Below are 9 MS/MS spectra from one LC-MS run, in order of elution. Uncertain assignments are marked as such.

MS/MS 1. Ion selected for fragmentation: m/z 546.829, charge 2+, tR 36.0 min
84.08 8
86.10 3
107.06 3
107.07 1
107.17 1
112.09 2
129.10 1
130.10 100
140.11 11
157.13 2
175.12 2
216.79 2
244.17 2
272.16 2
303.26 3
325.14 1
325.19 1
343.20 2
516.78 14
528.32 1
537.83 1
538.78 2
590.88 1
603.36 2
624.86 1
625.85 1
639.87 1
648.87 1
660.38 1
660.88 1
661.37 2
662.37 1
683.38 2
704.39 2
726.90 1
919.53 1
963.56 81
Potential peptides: no reliable match

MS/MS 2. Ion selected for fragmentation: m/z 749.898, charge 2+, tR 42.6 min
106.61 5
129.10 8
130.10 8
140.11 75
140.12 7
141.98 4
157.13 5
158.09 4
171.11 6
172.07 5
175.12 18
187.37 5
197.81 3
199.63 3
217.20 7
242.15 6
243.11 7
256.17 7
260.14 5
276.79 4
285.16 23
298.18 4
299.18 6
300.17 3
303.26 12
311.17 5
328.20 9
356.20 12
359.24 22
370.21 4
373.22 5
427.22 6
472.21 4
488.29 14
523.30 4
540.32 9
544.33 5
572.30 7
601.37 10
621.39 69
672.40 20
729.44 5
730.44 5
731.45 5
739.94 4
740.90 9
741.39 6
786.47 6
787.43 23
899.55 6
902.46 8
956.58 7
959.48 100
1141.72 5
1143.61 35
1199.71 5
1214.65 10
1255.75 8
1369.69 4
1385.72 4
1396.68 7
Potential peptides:
1) IGNAK[Propionyl]GDDALEK[Propionyl]R - 90%
Matched intensity: 55%
Backbone bonds with an ion: 12 of 12
Organism: Homo sapiens
Residues the ladder does not order: none
Marked peaks:
- 158.09: y1-NH3
- 171.11: b2
- 172.07: internal GN
- 175.12: y1
- 242.15: internal K[Propionyl]G
- 243.11: internal GNA
- 256.17: internal AK[Propionyl]
- 285.16: b3
- 299.18: b6²⁺
- 328.20: a4
- 356.20: b4
- 359.24: y2
- 472.21: internal K[Propionyl]GDD
- 488.29: y3
- 523.30: b5-NH3
- 540.32: b5
- 572.30: y9²⁺
- 601.37: y4
- 672.40: y5
- 740.90: precursor-H2O²⁺
- 741.39: precursor-NH3²⁺
- 787.43: y6
- 902.46: y7
- 959.48: y8
- 1143.61: y9
- 1214.65: y10
- 1385.72: y12

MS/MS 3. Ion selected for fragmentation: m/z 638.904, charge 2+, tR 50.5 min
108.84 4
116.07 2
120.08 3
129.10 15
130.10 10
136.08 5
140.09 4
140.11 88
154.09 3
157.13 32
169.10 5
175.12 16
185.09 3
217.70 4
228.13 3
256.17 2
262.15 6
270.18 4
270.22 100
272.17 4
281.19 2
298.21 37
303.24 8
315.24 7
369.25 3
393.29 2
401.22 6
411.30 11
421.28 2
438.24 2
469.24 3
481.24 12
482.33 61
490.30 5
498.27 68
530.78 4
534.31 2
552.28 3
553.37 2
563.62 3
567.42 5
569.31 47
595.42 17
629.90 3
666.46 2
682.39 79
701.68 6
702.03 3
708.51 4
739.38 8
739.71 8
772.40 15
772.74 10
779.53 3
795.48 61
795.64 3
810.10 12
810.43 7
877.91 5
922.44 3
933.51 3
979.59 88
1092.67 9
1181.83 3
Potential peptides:
1) IK[Propionyl]K[Propionyl]LIPNPNK - 40%
Marked peaks:
- 129.10: y1-H2O
- 270.22: a2
- 281.19: b2-NH3
- 298.21: b2
- 369.25: internal K[Propionyl]K[Propionyl]
- 411.30: internal K[Propionyl]LI
- 482.33: b3
- 490.30: y8²⁺
- 552.28: y5-NH3
- 567.42: a4
- 569.31: y5
- 595.42: b4
- 629.90: precursor-H2O²⁺
- 682.39: y6
- 708.51: b5
- 795.48: y7
- 979.59: y8

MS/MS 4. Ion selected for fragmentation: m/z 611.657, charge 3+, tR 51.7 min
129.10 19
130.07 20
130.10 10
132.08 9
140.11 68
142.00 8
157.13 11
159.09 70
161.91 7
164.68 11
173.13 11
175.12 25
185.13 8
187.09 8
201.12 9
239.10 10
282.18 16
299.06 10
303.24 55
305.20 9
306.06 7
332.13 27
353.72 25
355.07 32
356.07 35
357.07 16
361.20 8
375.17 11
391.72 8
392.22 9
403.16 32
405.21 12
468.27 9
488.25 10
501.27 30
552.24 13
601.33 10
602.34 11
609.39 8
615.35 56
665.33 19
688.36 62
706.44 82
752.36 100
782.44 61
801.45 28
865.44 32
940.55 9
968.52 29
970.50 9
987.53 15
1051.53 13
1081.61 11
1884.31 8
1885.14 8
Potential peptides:
1) KGTDVPK[Propionyl]WISIM[Oxidation]TER - 90%
Matched intensity: 42%
Backbone bonds with an ion: 8 of 14
Residues the ladder does not order: K1-V5, P6-K7, T13-E14
Marked peaks:
- 159.09: imm. W
- 175.12: y1
- 391.72: b7²⁺
- 405.21: y3
- 501.27: b5
- 552.24: y4
- 665.33: y5
- 688.36: y6-CH4SO
- 752.36: y6
- 782.44: b7
- 801.45: y7-CH4SO
- 865.44: y7
- 968.52: b8
- 987.53: y8-CH4SO
- 1051.53: y8
- 1081.61: b9

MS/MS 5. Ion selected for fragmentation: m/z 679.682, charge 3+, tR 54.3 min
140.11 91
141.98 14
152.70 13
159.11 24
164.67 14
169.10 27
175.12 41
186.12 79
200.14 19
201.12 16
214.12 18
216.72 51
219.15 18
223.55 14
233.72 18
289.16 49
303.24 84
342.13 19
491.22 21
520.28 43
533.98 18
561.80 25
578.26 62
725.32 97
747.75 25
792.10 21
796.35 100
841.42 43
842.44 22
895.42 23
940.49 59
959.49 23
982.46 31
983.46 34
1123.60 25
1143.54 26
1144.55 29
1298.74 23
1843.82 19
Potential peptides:
1) FVGHTK[Propionyl]DVLSVAFSSDNR with an M+2 precursor - 90%
Matched intensity: 34%
Backbone bonds with an ion: 8 of 17
Organism: Homo sapiens
Residues the ladder does not order: F1-D7, S10-A12, S15-D16
Marked peaks:
- 175.12: y1
- 201.12: internal LS
- 219.15: a2
- 289.16: y2
- 491.22: y4
- 578.26: y5
- 725.32: y6
- 841.42: b7
- 940.49: b8
- 982.46: y9
- 983.46: y9 M+1

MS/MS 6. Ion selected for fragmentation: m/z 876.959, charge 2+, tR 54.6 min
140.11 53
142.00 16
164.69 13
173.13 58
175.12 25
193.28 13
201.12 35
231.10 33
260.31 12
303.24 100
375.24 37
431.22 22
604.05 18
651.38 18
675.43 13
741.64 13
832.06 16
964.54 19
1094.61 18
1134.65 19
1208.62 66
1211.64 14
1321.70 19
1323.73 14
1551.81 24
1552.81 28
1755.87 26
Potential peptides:
1) TVTEIDEK[Propionyl]EYISLR with an M+1 precursor - 90%
Matched intensity: 52%
Backbone bonds with an ion: 7 of 13
Organism: Homo sapiens
Residues the ladder does not order: T1-V2, T3-E4, D6-E7, K8-E9, Y10-I11, S12-L13
Marked peaks:
- 173.13: a2
- 175.12: y1
- 201.12: b2
- 231.10: internal TE
- 375.24: y3
- 431.22: b4
- 651.38: y5
- 964.54: y7
- 1208.62: y9
- 1321.70: y10
- 1551.81: y12
- 1552.81: y12 M+1

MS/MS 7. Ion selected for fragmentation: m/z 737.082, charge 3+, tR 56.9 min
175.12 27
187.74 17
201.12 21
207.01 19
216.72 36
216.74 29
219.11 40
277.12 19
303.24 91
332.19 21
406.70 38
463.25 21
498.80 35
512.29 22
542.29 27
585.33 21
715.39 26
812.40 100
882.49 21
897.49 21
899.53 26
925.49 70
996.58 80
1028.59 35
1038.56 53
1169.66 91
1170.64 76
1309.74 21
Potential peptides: no confident match

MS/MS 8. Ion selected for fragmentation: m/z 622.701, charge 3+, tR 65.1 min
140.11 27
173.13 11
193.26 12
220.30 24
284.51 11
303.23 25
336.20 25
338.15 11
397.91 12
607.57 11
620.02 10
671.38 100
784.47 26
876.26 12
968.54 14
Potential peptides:
1) GSLQILDQLLLPK[Propionyl]QSR with an M+1 precursor - 40%
Marked peaks:
- 336.20: y5²⁺
- 671.38: y5
- 784.47: y6
- 968.54: b9

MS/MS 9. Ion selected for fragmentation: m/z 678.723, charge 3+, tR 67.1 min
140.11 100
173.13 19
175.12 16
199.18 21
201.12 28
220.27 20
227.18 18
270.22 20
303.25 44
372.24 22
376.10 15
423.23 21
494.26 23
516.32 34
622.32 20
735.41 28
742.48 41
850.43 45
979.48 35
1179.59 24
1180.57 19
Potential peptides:
1) LLFK[Propionyl]K[Propionyl]ISLEDIQAFEK - 90%
Matched intensity: 58%
Backbone bonds with an ion: 9 of 15
Organism: Homo sapiens
Residues the ladder does not order: F3-K5, S7-L8, F14-K16
Marked peaks:
- 173.13: internal IS-CO
- 199.18: a2
- 201.12: internal IS
- 227.18: b2
- 423.23: y3
- 494.26: y4
- 516.32: internal FK[Propionyl]K[Propionyl]
- 622.32: y5
- 735.41: y6
- 742.48: b5
- 850.43: y7
- 979.48: y8
- 1179.59: y10

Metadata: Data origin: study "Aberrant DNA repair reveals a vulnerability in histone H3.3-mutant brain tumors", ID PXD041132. The origin of the sample is Homo sapiens. Total extracts run on SDS-PAGE; histone and SNAP-H3.3 bands excised, propionylated, trypsin digested, C8 StageTip cleaned; C18 nanoLC 50-min gradient, Q Exactive HF DDA top10. Sample details: run type: blank. Digestion enzyme: trypsin. Tandem mass spectra were obtained on Q Exactive HF by means of HCD fragmentation.